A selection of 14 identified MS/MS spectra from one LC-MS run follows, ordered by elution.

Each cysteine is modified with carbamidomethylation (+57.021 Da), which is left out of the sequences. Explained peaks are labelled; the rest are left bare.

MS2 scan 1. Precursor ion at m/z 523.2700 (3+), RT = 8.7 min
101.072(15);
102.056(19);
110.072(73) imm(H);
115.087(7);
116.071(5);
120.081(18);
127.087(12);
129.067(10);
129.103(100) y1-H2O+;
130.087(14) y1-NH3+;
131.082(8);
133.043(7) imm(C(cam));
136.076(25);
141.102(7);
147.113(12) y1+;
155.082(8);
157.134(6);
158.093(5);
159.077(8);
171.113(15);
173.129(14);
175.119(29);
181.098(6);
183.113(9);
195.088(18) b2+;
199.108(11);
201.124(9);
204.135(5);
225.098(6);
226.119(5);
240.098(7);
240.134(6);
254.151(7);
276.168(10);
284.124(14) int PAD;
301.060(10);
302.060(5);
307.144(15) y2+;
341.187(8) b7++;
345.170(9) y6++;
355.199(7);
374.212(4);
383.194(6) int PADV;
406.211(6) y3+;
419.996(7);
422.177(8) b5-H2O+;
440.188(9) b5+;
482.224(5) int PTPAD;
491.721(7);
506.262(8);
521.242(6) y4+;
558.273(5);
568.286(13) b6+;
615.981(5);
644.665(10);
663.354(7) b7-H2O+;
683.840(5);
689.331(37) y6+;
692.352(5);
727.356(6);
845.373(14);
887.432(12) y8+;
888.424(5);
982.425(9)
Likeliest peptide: HGSGTKIPTPADVCK - very high

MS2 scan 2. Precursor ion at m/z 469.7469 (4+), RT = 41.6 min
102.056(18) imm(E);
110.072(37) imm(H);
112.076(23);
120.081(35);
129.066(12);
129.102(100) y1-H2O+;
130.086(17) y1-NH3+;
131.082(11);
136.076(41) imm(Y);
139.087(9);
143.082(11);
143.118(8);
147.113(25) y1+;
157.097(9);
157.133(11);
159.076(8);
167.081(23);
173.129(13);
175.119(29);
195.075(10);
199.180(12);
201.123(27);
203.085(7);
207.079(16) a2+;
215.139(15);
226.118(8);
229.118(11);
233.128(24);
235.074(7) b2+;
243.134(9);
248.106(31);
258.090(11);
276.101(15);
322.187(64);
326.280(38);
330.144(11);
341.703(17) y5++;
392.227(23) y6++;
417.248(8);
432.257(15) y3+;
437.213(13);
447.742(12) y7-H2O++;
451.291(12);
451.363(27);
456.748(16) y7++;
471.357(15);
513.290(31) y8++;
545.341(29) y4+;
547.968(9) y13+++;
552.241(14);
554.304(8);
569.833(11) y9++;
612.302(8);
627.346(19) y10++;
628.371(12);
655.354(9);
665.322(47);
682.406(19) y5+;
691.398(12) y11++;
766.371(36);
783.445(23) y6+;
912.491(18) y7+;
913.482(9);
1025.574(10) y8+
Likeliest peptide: M(ox)SPYKDILETHLREK - very high

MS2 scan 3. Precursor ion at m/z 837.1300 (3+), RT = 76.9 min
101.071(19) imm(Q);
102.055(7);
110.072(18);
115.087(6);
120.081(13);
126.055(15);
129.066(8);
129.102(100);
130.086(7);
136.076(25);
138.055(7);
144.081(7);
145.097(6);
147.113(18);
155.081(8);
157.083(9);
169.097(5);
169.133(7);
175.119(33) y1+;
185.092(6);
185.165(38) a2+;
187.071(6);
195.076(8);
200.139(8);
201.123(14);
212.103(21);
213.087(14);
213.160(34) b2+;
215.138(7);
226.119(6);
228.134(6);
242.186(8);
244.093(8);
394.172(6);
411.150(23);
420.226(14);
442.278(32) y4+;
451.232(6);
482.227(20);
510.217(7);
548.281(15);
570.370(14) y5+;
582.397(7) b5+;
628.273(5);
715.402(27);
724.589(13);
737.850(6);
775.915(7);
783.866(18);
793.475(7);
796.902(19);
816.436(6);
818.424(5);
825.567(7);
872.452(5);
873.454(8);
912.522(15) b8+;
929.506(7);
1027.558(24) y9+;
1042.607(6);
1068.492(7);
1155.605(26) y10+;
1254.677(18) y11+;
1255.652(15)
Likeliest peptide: VLLKQDNTTQLVQDDQVKGPLR picked at isotope +1 - high

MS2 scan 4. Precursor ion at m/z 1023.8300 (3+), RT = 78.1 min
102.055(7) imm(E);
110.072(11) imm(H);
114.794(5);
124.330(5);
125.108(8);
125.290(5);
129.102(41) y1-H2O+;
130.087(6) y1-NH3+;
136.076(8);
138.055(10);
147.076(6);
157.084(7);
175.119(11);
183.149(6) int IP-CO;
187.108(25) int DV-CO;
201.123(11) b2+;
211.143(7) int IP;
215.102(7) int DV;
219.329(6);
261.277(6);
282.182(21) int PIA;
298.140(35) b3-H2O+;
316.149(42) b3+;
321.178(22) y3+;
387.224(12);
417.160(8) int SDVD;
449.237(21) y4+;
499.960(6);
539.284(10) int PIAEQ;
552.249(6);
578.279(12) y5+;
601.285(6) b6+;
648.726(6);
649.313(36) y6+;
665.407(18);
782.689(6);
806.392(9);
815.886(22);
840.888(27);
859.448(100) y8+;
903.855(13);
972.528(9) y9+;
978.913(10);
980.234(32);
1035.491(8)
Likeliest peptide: LSDVDANTAIKHEEQSNEDIPIAEQSSK picked at isotope +1 - high

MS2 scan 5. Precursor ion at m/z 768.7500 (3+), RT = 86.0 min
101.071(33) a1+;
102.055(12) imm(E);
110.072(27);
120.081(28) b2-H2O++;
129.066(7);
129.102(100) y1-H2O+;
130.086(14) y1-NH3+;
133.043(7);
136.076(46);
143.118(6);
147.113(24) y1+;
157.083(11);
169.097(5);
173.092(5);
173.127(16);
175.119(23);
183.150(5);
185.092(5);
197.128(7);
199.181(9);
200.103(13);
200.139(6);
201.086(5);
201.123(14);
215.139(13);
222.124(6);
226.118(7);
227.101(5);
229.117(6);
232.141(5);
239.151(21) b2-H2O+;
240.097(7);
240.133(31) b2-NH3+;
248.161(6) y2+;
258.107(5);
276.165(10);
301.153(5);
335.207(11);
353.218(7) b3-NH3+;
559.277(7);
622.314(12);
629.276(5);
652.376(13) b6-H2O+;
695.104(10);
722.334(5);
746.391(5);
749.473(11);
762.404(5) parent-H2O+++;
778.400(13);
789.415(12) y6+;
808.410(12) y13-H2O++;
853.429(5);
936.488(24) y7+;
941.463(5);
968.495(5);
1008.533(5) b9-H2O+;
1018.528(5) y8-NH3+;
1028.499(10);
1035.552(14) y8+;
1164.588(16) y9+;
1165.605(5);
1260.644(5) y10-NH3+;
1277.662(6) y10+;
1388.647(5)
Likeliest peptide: QKLTAQVEQLEVFQREQTK picked at isotope +1 - high

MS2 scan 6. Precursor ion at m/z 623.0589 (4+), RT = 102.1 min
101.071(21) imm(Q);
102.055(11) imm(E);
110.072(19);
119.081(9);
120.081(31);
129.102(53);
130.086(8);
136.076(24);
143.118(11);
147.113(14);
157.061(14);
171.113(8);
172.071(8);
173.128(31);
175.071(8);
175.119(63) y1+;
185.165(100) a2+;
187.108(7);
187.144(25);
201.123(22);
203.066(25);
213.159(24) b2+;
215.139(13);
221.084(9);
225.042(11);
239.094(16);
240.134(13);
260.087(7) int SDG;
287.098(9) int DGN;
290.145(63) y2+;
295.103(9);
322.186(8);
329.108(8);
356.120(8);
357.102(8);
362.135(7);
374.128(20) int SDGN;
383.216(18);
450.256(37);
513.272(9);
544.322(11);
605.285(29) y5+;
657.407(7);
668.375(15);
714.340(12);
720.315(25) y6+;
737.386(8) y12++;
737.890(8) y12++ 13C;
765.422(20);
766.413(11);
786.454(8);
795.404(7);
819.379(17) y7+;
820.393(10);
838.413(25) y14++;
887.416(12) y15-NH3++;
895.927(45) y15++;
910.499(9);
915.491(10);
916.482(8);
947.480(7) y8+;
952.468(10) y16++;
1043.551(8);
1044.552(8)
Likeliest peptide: LVSDGNIN(deam)SDRIQEKVDSIDDR - very high

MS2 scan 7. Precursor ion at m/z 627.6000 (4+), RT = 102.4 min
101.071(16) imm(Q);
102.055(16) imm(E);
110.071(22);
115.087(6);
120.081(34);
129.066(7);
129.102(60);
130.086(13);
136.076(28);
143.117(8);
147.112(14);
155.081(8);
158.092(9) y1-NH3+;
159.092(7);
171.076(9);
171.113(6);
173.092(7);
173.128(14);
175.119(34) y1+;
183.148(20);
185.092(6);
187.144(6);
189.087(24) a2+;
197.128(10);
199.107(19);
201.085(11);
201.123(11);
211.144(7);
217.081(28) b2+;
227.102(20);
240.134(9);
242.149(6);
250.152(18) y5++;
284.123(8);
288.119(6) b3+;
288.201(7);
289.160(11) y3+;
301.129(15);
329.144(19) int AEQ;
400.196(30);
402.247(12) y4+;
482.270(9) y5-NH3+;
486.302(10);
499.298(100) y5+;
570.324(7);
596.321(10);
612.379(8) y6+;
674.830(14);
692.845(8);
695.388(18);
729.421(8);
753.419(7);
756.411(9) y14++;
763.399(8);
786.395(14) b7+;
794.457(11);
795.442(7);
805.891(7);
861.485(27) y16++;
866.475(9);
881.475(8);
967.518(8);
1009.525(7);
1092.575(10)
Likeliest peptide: SEAEQKLPLGTRLDQQTLPLGGR - high

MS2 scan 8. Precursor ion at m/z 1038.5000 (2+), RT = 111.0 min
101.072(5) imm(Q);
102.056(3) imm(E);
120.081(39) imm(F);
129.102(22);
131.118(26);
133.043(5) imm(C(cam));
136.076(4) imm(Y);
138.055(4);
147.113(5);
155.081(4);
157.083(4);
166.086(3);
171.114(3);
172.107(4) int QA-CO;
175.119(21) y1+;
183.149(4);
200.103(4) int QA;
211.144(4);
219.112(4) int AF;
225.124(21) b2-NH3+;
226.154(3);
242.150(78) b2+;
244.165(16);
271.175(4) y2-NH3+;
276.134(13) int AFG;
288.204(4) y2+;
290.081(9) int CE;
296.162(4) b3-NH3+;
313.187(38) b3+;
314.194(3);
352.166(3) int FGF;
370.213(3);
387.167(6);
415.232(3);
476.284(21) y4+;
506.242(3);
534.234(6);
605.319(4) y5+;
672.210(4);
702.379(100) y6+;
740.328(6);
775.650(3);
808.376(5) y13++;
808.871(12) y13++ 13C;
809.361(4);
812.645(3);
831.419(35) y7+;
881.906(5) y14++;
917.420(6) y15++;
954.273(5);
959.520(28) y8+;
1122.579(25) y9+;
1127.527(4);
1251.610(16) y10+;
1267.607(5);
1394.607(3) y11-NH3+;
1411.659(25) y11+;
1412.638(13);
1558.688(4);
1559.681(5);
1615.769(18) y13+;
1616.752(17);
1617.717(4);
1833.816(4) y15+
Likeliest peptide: LQAFGFCEYKEPESTLR picked at isotope +1 - high

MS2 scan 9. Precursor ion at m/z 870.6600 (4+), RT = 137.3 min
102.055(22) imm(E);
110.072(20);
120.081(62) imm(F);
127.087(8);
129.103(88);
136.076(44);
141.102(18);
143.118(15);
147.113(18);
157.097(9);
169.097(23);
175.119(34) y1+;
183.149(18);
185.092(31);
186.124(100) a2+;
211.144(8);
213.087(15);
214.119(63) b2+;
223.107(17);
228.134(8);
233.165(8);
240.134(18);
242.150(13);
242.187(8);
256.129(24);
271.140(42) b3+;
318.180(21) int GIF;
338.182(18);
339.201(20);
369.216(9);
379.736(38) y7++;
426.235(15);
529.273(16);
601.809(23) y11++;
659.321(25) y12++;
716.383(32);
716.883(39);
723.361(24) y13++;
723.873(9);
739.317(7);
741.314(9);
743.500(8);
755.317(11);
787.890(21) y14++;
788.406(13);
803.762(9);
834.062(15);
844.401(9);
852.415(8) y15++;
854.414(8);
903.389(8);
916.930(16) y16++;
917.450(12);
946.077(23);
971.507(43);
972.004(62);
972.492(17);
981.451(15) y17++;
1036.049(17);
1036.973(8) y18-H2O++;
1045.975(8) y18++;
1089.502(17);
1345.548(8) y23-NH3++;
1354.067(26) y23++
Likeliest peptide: NVGIFLKNEDEEEEEEEKDEAEDLLGRGSR picked at isotope +1 - high

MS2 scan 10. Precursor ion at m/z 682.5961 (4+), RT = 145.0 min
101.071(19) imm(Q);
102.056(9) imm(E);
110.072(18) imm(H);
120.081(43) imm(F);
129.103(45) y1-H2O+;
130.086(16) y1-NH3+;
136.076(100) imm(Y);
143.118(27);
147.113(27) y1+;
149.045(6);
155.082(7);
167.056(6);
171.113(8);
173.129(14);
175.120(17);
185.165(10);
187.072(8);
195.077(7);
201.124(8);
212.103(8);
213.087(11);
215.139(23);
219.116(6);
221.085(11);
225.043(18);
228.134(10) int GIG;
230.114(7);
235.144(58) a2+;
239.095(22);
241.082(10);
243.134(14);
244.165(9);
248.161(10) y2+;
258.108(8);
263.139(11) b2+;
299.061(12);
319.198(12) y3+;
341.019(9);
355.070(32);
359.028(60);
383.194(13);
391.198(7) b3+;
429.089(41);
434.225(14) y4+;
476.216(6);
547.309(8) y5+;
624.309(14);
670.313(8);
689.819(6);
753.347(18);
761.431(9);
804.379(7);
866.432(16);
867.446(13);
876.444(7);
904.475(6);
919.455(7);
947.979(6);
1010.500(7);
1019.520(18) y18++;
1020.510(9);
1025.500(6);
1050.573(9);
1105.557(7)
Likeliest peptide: YVQEGIGSSYLFRVDHDTIIDATK - high

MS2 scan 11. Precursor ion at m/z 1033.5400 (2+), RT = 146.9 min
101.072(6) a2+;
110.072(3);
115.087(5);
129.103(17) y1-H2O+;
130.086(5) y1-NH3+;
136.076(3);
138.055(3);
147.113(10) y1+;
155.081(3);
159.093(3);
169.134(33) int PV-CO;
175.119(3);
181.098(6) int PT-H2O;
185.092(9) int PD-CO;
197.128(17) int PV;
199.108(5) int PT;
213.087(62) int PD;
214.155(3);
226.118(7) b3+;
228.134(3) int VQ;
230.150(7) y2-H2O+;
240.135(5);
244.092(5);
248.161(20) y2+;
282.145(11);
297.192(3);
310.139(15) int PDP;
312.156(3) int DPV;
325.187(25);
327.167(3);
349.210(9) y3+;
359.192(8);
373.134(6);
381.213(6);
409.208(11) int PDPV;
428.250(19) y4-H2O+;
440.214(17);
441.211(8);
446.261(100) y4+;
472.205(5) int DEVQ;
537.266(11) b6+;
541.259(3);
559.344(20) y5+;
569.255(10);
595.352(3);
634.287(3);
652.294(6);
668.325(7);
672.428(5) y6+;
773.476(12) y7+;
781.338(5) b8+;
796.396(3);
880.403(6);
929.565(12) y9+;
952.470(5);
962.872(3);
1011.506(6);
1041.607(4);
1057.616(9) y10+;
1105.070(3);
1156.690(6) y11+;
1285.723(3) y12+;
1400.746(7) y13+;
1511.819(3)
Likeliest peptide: GAPDPVQ(deam)DEVQGVTLLPTTK - high / GAPDPVQDEVQGVTLLPTTK picked at isotope +1 - very low

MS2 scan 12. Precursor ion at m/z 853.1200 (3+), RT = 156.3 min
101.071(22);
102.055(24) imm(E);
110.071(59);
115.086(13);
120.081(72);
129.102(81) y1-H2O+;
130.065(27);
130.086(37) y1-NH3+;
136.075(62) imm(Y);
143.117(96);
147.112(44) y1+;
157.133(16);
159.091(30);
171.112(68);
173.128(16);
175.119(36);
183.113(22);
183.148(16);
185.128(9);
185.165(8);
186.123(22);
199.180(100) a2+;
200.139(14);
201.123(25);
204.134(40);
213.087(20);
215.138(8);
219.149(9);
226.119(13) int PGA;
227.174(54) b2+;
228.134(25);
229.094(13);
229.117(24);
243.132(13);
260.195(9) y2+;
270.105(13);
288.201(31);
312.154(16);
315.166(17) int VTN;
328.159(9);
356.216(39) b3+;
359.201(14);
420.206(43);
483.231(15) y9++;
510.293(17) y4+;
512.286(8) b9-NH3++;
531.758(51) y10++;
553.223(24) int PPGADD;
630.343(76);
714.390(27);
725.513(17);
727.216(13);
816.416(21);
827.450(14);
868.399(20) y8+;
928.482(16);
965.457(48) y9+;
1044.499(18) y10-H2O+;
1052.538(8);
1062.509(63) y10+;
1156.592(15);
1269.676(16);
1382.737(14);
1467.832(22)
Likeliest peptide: LLEVTNTIRVENLPPGADDYSLK - high

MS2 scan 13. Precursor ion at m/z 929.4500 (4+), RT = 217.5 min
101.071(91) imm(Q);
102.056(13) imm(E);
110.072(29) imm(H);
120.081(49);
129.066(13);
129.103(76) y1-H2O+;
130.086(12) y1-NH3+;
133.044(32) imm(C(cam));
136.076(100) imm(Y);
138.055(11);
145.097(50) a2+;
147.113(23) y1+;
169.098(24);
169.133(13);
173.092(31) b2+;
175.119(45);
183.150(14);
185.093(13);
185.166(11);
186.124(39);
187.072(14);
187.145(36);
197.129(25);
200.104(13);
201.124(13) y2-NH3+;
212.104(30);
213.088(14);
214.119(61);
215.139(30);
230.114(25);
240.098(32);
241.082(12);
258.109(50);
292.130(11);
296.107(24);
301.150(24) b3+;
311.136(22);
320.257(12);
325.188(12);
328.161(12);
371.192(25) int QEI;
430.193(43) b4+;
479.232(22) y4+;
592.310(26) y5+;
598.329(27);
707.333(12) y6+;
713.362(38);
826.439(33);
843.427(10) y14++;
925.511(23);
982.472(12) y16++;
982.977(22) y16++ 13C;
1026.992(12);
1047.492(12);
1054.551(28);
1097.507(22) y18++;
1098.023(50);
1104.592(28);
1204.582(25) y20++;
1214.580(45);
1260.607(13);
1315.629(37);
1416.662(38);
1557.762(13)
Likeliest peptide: TAQEIVNVCYQTLTEYDEHLTQLEKDICTAK picked at isotope +1 - high
Apparently also in the isolation window: ADEQTTCEVLDYFLR, charge 2, m/z 930.42; its peaks: y1+ 175.119, b2+ 187.072, y4+ 598.329, y5+ 713.362, y6+ 826.439, y7+ 925.511, y8+ 1054.551, y9+ 1214.580, y10+ 1315.629

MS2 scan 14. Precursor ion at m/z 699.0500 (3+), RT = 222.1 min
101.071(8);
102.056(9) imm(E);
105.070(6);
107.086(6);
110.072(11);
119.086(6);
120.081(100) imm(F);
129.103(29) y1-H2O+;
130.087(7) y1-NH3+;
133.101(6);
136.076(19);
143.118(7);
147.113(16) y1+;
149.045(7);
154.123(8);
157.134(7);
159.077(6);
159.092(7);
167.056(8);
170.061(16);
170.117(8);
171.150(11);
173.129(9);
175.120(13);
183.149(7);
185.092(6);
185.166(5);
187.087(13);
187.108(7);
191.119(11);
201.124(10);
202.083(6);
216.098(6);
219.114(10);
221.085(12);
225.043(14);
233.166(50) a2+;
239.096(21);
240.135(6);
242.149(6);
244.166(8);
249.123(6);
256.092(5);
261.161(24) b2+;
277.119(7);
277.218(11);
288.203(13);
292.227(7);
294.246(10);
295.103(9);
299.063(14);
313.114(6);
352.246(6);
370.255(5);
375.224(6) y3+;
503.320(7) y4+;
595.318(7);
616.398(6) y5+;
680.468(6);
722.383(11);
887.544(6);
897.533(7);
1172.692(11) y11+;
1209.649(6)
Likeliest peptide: FLAFESN(deam)IGDLASILKVEK - high

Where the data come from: This one is from Homo sapiens. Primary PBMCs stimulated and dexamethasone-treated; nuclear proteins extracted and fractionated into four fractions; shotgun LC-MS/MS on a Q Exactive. Recorded for this sample: material: peripheral blood mononuclear cells; treatment: inflammatory stimulation plus dexamethasone; extract: nuclear proteins; method: Q Exactive LC-MS/MS. Enzyme: trypsin. Precursors were fragmented using HCD.